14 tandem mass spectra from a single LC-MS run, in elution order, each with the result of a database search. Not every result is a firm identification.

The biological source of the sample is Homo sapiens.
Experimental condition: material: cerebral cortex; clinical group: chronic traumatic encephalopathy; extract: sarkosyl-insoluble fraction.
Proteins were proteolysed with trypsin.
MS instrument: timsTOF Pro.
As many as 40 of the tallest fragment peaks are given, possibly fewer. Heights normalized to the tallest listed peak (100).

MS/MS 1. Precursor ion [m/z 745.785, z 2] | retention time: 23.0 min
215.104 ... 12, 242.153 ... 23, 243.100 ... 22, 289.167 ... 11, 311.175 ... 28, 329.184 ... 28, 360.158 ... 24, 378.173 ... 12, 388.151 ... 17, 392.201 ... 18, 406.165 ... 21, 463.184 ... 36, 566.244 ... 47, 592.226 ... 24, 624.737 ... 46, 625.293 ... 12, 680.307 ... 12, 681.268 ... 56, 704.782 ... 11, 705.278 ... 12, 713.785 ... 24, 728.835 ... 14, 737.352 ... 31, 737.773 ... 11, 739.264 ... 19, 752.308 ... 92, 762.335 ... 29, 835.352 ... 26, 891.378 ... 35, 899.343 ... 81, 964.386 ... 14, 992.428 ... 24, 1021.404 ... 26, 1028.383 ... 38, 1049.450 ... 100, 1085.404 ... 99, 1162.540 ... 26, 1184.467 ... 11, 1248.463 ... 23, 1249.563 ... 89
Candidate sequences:
1. (+27.99)-ETYGEMADC(+71.04)C(+71.04)AK (0.25)
2. ET(+27.99)YGEMADC(+71.04)C(+71.04)AK (0.05)
Neutral mass: 1489.555 Da
Matched peaks (first sequence): y(3) (392.20), y(4) (566.24), y(5) (681.27), b(6) (739.26), y(6) (752.31)

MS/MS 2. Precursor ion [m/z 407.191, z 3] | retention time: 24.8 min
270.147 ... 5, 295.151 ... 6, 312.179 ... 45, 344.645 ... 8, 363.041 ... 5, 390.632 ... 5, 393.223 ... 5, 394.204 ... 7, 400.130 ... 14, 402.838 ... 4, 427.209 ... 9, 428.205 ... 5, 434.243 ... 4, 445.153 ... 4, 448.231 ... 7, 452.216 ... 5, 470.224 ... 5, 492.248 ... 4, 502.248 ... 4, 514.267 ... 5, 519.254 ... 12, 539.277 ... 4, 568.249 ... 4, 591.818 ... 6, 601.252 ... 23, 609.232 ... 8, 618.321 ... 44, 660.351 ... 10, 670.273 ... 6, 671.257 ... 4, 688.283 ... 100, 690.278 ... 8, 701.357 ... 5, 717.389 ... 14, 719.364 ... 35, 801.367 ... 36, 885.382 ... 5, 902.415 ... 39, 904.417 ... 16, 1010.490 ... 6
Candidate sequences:
1. MSVTLSC(+71.04)DHR (0.99)
Theoretical neutral mass: 1218.5485 Da; Matched intensity: 53%; From protein: Dihydrolipoyllysine-residue acetyltransferase component of pyruvate dehydrogenase complex, mitochondrial (DLAT, P10515); Location: 612-621; Neutral mass: 1218.551 Da; Peptide ends: one end was not made by the enzyme
Matched peaks: y(2)-NH3 (295.15), y(2) (312.18), y(5)++ (344.65), y(3) (427.21), b(5)-H2O (514.27), y(4) (601.25), y(5)-H2O (670.27), y(5)-NH3 (671.26), y(5) (688.28), y(6) (801.37), y(7)-NH3 (885.38), y(7) (902.42)

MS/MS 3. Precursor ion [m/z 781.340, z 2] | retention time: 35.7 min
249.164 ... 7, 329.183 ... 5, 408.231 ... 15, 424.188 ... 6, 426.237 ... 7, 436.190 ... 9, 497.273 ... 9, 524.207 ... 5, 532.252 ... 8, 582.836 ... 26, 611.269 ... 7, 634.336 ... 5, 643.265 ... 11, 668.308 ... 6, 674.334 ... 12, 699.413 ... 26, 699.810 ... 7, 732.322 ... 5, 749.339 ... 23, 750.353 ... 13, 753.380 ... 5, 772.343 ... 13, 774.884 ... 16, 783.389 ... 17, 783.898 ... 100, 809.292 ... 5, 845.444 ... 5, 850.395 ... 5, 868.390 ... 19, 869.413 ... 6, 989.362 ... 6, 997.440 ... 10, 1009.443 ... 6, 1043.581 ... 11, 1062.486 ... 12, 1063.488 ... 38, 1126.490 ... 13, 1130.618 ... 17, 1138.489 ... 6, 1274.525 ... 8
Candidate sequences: not identified
Neutral mass: 1560.665 Da

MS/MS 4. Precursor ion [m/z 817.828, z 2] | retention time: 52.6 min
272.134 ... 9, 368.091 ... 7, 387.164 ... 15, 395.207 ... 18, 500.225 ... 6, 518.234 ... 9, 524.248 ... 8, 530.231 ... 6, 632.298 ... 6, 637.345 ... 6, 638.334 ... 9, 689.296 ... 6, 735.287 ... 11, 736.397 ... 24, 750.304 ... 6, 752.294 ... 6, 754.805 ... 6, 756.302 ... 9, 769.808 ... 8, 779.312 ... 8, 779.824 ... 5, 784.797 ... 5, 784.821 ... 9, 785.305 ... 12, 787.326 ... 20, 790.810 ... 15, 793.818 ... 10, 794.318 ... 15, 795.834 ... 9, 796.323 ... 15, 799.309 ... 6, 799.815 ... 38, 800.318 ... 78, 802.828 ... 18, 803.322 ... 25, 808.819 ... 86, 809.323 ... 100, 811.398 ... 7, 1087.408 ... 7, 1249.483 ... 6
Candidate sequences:
1. RDDGSWEVIEGYR and an iron(III) ion in place of three protons (+52.911 Da), position not fixed by the fragments (0.40)
Neutral mass: 1633.641 Da
Matched peaks: b(2) (272.13), b(3) (387.16), y(3) (395.21), y(4) (524.25), y(6) (736.40), p-H2O++ (808.82), p-NH3++ (809.32), y(8)-NH3 (1087.41)

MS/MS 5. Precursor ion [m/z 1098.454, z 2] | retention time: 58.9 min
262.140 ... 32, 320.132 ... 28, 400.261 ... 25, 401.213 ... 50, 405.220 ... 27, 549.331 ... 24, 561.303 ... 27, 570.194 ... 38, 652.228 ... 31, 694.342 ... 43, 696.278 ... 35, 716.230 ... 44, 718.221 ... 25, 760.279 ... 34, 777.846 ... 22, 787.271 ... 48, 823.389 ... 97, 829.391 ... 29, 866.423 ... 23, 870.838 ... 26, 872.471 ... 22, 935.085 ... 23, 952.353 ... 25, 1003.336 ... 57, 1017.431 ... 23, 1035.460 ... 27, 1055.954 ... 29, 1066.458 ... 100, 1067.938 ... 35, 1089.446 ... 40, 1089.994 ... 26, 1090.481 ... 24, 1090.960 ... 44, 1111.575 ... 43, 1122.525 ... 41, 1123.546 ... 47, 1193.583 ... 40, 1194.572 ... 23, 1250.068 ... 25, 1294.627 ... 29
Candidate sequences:
1. YMEEM(+31.99)ADTADAIEM(+15.99)ATLDK (0.35)
2. YM(+31.99)EEMADTADAIEM(+15.99)ATLDK (0.05)
Neutral mass: 2194.893 Da
Matched peaks (first sequence): y(2) (262.14), y(6) (694.34), b(5) (716.23), b(6) (787.27), y(7) (823.39), y(8)-CH4SO (872.47), b(8) (1003.34), p-CH4SO++ (1066.46), p-H2O++ (1089.45), y(10) (1122.53), y(11) (1193.58), y(12) (1294.63)

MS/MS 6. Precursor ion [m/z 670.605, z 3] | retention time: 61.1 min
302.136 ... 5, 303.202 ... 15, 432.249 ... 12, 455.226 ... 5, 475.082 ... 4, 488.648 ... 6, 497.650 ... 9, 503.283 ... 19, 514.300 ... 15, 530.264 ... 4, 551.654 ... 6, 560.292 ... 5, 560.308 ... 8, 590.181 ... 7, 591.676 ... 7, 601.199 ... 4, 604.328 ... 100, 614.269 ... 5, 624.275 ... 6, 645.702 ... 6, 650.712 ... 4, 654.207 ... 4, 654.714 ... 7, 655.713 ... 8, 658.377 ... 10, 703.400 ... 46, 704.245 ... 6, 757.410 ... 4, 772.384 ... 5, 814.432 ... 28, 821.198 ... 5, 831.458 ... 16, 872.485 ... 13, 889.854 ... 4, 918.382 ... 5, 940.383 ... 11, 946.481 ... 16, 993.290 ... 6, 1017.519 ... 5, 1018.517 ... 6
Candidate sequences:
1. MTDSFTEQADQVTAEVGK with an iron(III) ion in place of three protons (+52.911 Da) (unlocalised) (0.40)
Neutral mass: 2008.793 Da
Matched peaks: internal TAE (302.14), y(3) (303.20), y(4) (432.25), y(5) (503.28), y(6) (604.33), y(7) (703.40), y(8)-NH3 (814.43), y(8) (831.46), y(9) (946.48), b(8) (993.29), y(10) (1017.52), y(10) isotope (1018.52)

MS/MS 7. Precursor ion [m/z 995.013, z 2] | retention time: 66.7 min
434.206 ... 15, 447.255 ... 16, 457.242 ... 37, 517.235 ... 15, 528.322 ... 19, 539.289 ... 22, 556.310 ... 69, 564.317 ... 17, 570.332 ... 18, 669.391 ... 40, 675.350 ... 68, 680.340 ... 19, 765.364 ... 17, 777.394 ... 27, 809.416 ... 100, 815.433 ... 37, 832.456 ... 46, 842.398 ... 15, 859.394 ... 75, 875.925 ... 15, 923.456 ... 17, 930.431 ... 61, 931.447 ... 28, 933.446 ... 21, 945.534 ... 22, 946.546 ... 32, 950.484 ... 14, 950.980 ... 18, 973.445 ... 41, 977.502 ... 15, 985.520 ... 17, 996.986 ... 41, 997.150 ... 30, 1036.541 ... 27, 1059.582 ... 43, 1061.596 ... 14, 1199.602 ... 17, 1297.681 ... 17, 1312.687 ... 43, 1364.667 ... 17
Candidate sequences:
1. ITNQVIYLNP(+15.99)PIEEC(+71.04)R (0.20)
2. ITNQVIYLNPP(+15.99)IEEC(+71.04)R (0.20)
Neutral mass: 1988.011 Da
Matched peaks (first sequence): b(4) (457.24), b(5)-NH3 (539.29), b(5) (556.31), b(6) (669.39), b(7)-NH3 (815.43), b(7) (832.46), y(7) (930.43), b(8) (945.53), b(9) (1059.58)

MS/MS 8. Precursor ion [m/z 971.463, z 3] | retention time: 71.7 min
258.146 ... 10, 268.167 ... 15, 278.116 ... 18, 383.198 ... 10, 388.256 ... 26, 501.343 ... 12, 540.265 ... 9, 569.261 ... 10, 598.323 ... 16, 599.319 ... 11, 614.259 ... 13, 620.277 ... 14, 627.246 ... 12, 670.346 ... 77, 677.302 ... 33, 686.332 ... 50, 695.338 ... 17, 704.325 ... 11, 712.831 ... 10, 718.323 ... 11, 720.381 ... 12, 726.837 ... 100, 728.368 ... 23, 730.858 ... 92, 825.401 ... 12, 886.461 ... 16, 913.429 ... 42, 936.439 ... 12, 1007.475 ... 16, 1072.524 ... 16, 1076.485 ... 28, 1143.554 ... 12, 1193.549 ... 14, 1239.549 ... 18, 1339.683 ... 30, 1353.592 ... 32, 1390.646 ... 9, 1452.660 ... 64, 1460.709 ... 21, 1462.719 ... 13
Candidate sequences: no confident match
Neutral mass: 2911.367 Da

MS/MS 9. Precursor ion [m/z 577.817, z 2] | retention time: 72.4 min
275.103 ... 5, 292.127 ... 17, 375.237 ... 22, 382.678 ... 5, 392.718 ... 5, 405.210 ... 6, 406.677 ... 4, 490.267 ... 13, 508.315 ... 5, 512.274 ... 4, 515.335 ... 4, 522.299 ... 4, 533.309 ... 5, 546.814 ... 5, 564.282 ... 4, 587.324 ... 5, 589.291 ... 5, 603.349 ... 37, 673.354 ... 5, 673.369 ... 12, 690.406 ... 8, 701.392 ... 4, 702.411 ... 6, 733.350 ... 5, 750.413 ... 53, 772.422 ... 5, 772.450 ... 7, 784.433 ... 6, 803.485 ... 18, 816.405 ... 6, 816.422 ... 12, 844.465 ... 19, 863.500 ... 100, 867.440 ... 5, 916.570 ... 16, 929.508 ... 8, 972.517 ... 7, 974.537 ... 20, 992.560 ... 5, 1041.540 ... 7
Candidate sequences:
1. YQLFLDSLR (0.99)
Theoretical neutral mass: 1153.6132 Da; Matched intensity: 57%; From protein: KIF-binding protein (KIFBP, Q96EK5); Location: 517-525; Neutral mass: 1153.619 Da; Peptide ends: one end was not made by the enzyme
Matched peaks: b(2)-NH3 (275.10), b(2) (292.13), y(3) (375.24), b(3) (405.21), y(4) (490.27), y(5) (603.35), y(6) (750.41), y(7) (863.50), b(7) (867.44), y(8)-NH3 (974.54)

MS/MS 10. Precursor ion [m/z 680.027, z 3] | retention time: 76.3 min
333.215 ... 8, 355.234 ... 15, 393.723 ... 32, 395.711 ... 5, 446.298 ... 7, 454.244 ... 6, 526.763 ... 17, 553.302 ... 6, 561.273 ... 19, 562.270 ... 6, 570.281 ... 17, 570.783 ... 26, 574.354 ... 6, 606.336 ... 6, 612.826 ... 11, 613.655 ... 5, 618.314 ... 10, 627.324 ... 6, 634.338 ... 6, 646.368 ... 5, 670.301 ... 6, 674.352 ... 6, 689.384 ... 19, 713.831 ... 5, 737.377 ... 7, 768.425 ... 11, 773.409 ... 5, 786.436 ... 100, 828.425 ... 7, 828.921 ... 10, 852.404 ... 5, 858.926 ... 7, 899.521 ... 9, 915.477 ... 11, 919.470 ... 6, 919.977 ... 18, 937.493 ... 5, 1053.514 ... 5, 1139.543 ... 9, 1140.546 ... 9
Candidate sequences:
1. SLS(-18.01)LGGHVGFDSLPDQLVSK (0.65)
2. S(-18.01)LSLGGHVGFDSLPDQLVSK (0.20)
From protein: Septin-8 (SEPTIN8, Q92599); Location: 18-37; Neutral mass: 2037.059 Da
Matched peaks (first sequence): y(3) (333.22), y(7)++ (393.72), b(9)++ (395.71), y(4) (446.30), b(11)++ (526.76), internal PDQLV (553.30), b(12)-H2O++ (561.27), b(12)++ (570.28), y(5) (574.35), a(7) (606.34), b(7) (634.34), p-NH3+++ (674.35), y(6) (689.38), y(7)-H2O (768.43), y(7) (786.44), y(16)++ (828.43), y(16)++ isotope (828.92), y(8) (899.52), y(18)++ (919.47), b(10) (937.49), b(12) (1139.54), b(12) isotope (1140.55)

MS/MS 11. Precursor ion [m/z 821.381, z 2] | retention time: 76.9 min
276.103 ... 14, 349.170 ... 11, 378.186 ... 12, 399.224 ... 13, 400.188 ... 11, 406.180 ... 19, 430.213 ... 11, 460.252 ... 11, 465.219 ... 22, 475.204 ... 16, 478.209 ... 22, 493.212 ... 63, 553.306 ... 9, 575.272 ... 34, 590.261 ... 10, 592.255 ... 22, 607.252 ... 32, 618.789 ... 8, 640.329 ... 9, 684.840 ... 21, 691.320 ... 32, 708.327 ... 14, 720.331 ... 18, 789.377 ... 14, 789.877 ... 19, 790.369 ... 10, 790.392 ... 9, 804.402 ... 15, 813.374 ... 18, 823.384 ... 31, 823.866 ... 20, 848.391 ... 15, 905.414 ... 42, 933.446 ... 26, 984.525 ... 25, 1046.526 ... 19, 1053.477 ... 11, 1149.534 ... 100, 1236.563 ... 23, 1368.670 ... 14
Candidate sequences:
1. (+27.99)-VMFSPFGQIEEC(+71.04)R (0.90)
Theoretical neutral mass: 1640.7327 Da; Matched intensity: 53%; From protein: CUGBP Elav-like family member 2 (CELF2, O95319); Location: 150-162; Neutral mass: 1640.747 Da
Matched peaks: y(2) (349.17), a(3) (378.19), b(3) (406.18), a(4) (465.22), b(4)-H2O (475.20), y(3) (478.21), b(4) (493.21), y(9)++ (575.27), b(5) (590.26), y(4) (607.25), y(10)++ (618.79), y(5) (720.33), y(6) (848.39), y(7) (905.41), y(9) (1149.53), y(10) (1236.56)

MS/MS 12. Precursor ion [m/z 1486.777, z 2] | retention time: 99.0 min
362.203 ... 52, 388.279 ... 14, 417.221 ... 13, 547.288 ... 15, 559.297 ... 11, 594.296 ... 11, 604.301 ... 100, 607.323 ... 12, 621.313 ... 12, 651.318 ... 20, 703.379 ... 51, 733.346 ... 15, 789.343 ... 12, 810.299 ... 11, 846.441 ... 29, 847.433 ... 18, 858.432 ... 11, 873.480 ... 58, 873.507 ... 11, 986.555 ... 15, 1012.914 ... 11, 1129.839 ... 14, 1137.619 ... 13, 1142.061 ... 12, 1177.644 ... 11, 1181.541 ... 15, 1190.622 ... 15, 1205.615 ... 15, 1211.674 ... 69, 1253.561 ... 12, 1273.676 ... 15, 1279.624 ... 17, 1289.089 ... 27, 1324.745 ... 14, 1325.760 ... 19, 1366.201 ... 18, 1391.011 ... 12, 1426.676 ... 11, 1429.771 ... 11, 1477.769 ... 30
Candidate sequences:
1. LQDAFSALGQ(+0.98)SC(+71.04)LLELPQIAVVGGQSAGK (0.45)
2. LQDAFSALGQSC(+71.04)LLELPQIAVVGGQSAGK as its M+1 isotope (0.40)
Neutral mass: 2971.539 Da
Matched peaks (first sequence): y(4) (362.20), y(6) (547.29), y(7) (604.30), y(8) (703.38), b(7) (733.35), b(8) (846.44), y(10) (873.48), y(11) (986.56), y(24)-H2O++ (1190.62), y(13) (1211.67), y(14) (1324.75), y(14) isotope (1325.76), y(27)++ (1366.20), p-H2O++ (1477.77)

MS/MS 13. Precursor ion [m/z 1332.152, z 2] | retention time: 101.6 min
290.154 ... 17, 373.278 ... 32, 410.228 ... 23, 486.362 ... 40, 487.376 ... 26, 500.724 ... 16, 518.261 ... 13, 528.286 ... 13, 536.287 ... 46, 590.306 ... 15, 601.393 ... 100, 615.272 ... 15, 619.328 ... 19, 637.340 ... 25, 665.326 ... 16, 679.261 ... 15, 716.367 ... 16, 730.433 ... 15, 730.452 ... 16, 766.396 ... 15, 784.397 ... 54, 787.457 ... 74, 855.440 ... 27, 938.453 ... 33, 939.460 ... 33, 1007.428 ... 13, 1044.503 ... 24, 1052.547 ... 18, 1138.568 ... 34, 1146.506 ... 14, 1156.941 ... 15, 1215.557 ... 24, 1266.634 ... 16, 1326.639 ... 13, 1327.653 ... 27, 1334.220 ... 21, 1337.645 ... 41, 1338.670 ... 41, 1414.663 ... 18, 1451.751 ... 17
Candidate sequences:
1. AFAFVTFADDQIAQSLC(+47.98)GEDLIIK (0.90)
Theoretical neutral mass: 2662.2836 Da; Matched intensity: 60%; From protein: TAR DNA-binding protein 43 (TARDBP, Q13148); Location: 228-251; Neutral mass: 2662.289 Da
Matched peaks: b(3) (290.15), y(3) (373.28), y(4) (486.36), b(5) (536.29), y(5) (601.39), b(6)-H2O (619.33), b(6) (637.34), y(6) (730.43), b(7)-H2O (766.40), b(7) (784.40), y(7) (787.46), b(8) (855.44), y(8) (938.45), y(8) isotope (939.46), y(10) (1138.57), y(11) (1266.63), b(12) (1326.64), y(12) (1337.65)

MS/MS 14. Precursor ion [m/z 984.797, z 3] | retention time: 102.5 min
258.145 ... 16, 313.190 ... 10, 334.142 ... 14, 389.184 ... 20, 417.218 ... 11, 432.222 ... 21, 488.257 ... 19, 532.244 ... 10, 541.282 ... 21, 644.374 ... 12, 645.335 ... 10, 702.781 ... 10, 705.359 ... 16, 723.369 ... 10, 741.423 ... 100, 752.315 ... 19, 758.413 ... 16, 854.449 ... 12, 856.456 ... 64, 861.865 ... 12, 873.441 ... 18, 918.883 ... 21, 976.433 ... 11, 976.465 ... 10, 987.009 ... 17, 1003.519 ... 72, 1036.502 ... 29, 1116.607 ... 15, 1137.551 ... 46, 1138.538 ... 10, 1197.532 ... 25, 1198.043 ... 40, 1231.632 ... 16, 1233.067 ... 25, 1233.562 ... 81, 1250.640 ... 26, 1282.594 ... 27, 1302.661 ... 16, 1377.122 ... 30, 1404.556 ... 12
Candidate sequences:
1. TVGMVAGDEETYEVFADLFDPVIQER and a sodium ion in place of a proton (+21.982 Da), position not fixed by the fragments (0.90)
From protein: Creatine kinase U-type, mitochondrial (CKMT1A, P12532); Location: 104-129; Neutral mass: 2951.369 Da
Matched peaks: b(3) (258.15), internal FAD (334.14), b(4) (389.18), y(3) (432.22), b(5) (488.26), b(6)-H2O (541.28), y(5) (644.37), y(6) (741.42), y(7) (856.46), y(8) (1003.52), y(9) (1116.61), y(20)++ (1197.53), y(20)++ isotope (1198.04), y(10) (1231.63), y(21)++ (1233.07), y(22)++ (1282.59), y(11) (1302.66), b(13) (1404.56)